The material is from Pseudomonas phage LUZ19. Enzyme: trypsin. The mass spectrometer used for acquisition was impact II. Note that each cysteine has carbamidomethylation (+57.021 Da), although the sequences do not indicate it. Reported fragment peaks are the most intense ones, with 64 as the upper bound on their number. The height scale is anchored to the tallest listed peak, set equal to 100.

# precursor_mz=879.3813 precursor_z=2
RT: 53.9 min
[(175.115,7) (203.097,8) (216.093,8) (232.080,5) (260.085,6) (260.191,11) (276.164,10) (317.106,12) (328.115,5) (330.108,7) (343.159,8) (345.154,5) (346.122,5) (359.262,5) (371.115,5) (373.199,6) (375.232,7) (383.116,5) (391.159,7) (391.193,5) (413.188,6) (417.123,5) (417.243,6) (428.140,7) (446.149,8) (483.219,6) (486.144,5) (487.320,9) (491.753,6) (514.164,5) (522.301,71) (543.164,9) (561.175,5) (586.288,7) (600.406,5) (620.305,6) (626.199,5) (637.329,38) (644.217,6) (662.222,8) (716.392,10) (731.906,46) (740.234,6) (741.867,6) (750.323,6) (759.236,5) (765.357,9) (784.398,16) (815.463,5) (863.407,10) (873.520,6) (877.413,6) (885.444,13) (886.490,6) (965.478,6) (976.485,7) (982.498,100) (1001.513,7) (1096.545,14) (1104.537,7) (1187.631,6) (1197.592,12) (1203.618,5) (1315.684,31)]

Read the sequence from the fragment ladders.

The precursor sits at m/z 879.3813 with charge 2+, so the neutral mass is 1756.748 Da.

Start at 19.018 (water plus a proton) and follow the y series from the C-terminus:
y2 276.164: +257.146 = tentatively E + K, or R + T, order unknown
y3 375.232: +99.068 = V
y4 522.301: +147.069 = F
y5 637.329: +115.028 = tentatively D
y6 784.398: +147.069 = F
y7 885.444: +101.046 = T
y8 982.498: +97.054 = P
y9 1096.545: +114.047 = N
y10 1197.592: +101.047 = T
Remainder from the last y ion to MH+: 560.16 = a stretch of undetermined residues

b ladder (N-terminus first), start = proton (1.007):
b ion 317.106: +316.099 = a stretch of undetermined residues
b ion 446.149: +129.043 = E
b ion 561.175: +115.026 = D
b ion 662.222: +101.047 = T

Partial sequence: [gap 316.099]EDTNPTF[gap 115.028]FV[gap 257.146].

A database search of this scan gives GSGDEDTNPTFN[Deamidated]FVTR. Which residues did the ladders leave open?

316.099 = GSGD (calculated 316.102)
115.028 = N[Deamidated] (calculated 115.027)
257.146 = TR (calculated 257.149)
Calculated mass 1756.754 Da; observed 1756.748 Da.

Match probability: 0.99
Annotation: 260.085 -> SGD internal; 276.164 -> y2; 317.106 -> b4; 328.115 -> EDT-H2O internal; 346.122 -> EDT internal; 375.232 -> y3; 417.123 -> GDED internal; 428.140 -> b5-H2O; 446.149 -> b5; 491.753 -> y8++; 522.301 -> y4; 543.164 -> b6-H2O; 561.175 -> b6; 620.305 -> y5-NH3; 637.329 -> y5; 644.217 -> b7-H2O; 662.222 -> b7; 759.236 -> b8-NH3; 784.398 -> y6; 885.444 -> y7; 965.478 -> y8-NH3; 982.498 -> y8; 1096.545 -> y9; 1197.592 -> y10